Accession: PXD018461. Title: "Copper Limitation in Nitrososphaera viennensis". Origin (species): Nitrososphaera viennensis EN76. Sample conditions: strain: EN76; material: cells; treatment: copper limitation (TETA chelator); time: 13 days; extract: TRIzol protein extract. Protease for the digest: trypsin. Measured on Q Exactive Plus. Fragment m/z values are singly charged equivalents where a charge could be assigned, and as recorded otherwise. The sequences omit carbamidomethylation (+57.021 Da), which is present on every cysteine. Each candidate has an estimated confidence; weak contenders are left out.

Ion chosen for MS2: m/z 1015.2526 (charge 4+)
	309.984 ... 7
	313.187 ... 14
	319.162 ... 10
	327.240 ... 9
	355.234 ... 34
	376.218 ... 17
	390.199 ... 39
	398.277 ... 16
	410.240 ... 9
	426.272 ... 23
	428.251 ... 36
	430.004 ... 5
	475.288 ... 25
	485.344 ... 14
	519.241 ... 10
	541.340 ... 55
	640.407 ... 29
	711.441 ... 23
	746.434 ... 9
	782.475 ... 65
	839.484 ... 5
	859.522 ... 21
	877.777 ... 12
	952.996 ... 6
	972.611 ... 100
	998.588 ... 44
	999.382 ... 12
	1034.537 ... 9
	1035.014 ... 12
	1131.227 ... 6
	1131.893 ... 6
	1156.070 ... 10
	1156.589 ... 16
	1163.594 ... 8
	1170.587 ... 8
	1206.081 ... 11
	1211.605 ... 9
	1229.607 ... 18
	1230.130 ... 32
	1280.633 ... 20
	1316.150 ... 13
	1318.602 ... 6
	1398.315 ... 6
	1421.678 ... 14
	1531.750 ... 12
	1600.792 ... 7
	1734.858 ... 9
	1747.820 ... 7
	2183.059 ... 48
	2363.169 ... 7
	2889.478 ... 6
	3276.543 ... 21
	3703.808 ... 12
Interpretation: AGILADKIGESDEEATFKDYAVSLLEENNRLFEADGK
How sure: high, 90%
Runners-up: none
Precursor mass error: +0.2 ppm; Share of listed intensity explained: 44%; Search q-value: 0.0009; Organism: Nitrososphaera viennensis; Order not shown by the fragments: A1-L4, D6-I8, E10-D12, E13-T16, A21-V22, N28-F32, D35-K37
Fragment matches: 319.162 (y(3)); 327.240 (a(4)); 355.234 (b(4)); 390.199 (y(4)); 398.277 (a(5)); 426.272 (b(5)); 428.251 (int LADK); 519.241 (y(5)); 782.475 (b(8)); 839.484 (b(9)); 952.996 (y(17)^2+); 1034.537 (y(18)^2+); 1156.070 (y(20)^2+); 1163.594 (y(10)); 1170.587 (b(12)); 1206.081 (b(23)^2+); 1229.607 (y(21)^2+); 1421.678 (y(12)); 1600.792 (b(16)); 1734.858 (y(15)); 1747.820 (b(17)); 2183.059 (y(19)); 3276.543 (y(29)); 3703.808 (y(33))